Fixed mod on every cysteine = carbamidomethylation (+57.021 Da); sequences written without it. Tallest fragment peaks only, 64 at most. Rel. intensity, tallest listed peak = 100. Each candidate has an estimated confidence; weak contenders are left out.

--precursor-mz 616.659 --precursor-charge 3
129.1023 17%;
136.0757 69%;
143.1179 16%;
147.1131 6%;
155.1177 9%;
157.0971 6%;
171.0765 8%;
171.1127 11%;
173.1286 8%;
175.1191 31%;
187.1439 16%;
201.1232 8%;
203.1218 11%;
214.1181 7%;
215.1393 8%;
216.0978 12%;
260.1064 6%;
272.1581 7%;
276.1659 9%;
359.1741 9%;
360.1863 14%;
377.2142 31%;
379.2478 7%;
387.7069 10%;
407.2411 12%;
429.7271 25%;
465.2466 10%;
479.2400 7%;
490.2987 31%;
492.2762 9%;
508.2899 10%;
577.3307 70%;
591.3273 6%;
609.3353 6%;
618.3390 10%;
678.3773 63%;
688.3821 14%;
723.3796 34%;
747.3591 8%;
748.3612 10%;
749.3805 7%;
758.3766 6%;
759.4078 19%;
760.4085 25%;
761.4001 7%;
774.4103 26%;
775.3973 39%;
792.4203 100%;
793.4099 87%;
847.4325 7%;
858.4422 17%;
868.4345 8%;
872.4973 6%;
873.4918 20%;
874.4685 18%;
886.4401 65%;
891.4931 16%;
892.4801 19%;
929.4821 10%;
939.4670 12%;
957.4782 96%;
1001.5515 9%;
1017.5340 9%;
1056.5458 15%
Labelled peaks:
175.1191,y1 +R
276.1659,y2 +T
377.2142,y3 +T
490.2987,y4 +L
577.3307,y5 +S
678.3773,y6 +T
792.4203,y7 +N
891.4931,y8 +V
157.0971,b2 +GV
407.2411,b4 +LH
508.2899,b5 +T
609.3353,b6 +T
723.3796,b8 +GG
886.4401,b9 +Y
957.4782,b10 +A
479.2400,b10++
1056.5458,b11 +V
360.1863,y3-NH3
774.4103,y7-H2O
775.3973,y7-NH3
387.7069,y7-H2O++
874.4685,y8-NH3
591.3273,b6-H2O
868.4345,b9-H2O
939.4670,b10-H2O
129.1023,a2
379.2478,a4
858.4422,a9
929.4821,a10
143.1179,int. AV-CO
171.1127,int. AV
173.1286,int. SL-CO
187.1439,int. LT-CO
201.1232,int. SL
214.1181,int. VN
215.1393,int. LT
216.0978,int. NT
136.0757,immonium Y
Best match: GVLHTTGGYAVNTSLTTR, probability 0.99
Molecular formula: C79H130N24O27; Theoretical neutral mass: 1846.9537 Da; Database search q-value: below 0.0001; Protein: Acetyl-coenzyme A synthetase (acsA, Q1D984); Position in protein: 286-303; Organism: Myxococcus xanthus; Order taken from the database: G1-V2, L3-H4

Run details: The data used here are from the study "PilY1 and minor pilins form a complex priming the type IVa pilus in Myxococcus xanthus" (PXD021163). In terms of species, the sample is from Myxococcus xanthus DK 1622. Conditions of this sample: strain: DK1622 derivative. Cleaved with trypsin. The data come from Q Exactive.